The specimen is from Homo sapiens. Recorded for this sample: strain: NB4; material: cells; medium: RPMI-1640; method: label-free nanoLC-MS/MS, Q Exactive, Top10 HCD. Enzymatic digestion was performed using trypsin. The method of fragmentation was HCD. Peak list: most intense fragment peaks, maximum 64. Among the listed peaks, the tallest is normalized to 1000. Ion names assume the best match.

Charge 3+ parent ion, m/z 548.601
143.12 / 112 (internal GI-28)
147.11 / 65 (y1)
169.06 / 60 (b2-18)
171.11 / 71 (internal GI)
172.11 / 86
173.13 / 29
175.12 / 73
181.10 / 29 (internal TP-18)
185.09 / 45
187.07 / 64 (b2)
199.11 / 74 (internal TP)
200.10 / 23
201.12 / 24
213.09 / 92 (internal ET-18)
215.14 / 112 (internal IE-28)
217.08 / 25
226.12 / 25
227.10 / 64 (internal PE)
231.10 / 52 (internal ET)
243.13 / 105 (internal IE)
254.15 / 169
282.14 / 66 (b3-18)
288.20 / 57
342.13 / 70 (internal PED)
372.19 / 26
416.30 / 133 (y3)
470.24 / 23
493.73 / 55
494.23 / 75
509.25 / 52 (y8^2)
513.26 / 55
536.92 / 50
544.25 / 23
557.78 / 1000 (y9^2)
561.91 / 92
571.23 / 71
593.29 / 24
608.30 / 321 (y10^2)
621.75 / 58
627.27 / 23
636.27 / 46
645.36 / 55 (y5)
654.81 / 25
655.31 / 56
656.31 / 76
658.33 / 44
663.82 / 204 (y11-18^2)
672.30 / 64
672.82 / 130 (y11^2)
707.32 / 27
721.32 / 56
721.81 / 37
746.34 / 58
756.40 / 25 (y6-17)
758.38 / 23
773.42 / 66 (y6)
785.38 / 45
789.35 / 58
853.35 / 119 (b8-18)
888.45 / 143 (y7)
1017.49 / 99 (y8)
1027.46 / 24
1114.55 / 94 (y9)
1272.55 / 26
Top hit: Q(deam)GIETPEDQNDLRK
Chance of being right: 0.99
Other candidates: n/a
Modifications: deamidation on Q1 | Elemental formula: C67H110N20O28 | Calculated mass: 1642.7798 Da | Share of listed intensity explained: 66% | Cleavages seen: 10 of 13 | Protein: Splicing factor 1 (SF1, Q15637) | Organism: Homo sapiens | Measured neutral mass: 1642.781 Da | Order taken from the database: Q1-G2, N10-D11, L12-R13